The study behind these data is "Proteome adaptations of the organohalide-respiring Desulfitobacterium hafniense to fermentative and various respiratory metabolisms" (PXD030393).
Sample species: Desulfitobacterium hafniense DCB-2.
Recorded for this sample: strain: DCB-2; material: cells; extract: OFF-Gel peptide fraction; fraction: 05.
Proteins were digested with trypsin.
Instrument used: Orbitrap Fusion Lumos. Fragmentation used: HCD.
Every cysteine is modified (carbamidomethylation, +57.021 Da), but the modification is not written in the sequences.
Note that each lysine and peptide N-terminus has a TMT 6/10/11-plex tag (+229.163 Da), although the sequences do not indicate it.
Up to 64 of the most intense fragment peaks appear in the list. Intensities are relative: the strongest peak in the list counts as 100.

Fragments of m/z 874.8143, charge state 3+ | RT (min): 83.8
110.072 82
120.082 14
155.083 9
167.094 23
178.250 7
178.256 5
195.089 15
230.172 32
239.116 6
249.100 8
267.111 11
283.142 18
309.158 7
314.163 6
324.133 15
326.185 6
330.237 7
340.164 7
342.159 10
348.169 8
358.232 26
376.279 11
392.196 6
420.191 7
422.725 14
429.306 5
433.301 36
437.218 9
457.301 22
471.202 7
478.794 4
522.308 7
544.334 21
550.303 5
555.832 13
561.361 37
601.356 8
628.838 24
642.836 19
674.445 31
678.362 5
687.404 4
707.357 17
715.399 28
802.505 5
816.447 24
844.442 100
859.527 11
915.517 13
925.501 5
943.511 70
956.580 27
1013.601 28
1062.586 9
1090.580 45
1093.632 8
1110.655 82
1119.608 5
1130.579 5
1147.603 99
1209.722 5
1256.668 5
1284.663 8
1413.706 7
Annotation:
| m/z | ion |
|---|---|
| 844.442 | b6 |
| 1147.603 | b9 |
| 1110.655 | y9 |
| 110.072 | immonium H |
| 943.511 | b7 |
| 1090.580 | b8 |
| 561.361 | y3 |
| 433.301 | y2 |
| 230.172 | whole tag |
| 674.445 | y4 |
| 1013.601 | y8 |
| 715.399 | b5 |
| 956.580 | y7 |
| 358.232 | b1 |
| 816.447 | a6 |
| 167.094 | int. GH-CO |
| 457.301 | b2 |
| 544.334 | b3 |
| 642.836 | b10++ |
| 283.142 | int. PGQ |
| 707.357 | b11++ |
| 324.133 | int. GHE |
| 195.089 | int. GH |
| 120.082 | immonium F |
| 915.517 | a7 |
| 555.832 | y9++ |
| 859.527 | y6 |
| 267.111 | int. HE |
| 376.279 | y1 |
| 342.159 | int. FGH |
| 155.083 | int. PG |
| 437.218 | int. PGPGQ |
| 1062.586 | a8 |
| 601.356 | b4 |
| 1093.632 | y9-NH3 |
| 249.100 | int. HE-H2O |
| 1284.663 | b10 |
| 1413.706 | b11 |
| 471.202 | int. FGHE |
| 340.164 | int. GPGQ |
| 330.237 | a1 |
| 309.158 | int. PGPG |
| 239.116 | int. HE-CO |
| 1209.722 | y10 |
| 802.505 | y5 |
| 550.303 | int. PGPGQL |
| 1130.579 | b9-NH3 |
| 925.501 | b7-H2O |
| 1256.668 | a10 |
| 429.306 | a2 |
| 1119.608 | a9 |
| 478.794 | y7++ |
| 687.404 | a5 |
Rank 1: QVSGNEVFGHEVPGPGQLQGK
Certainty: 99%
Theoretical neutral mass: 2621.3967 Da | Precursor error: +9.3 ppm | Explained intensity: 92% | Bonds covered: 20 of 20 | Measured neutral mass: 2621.421 Da | Order not shown by the fragments: none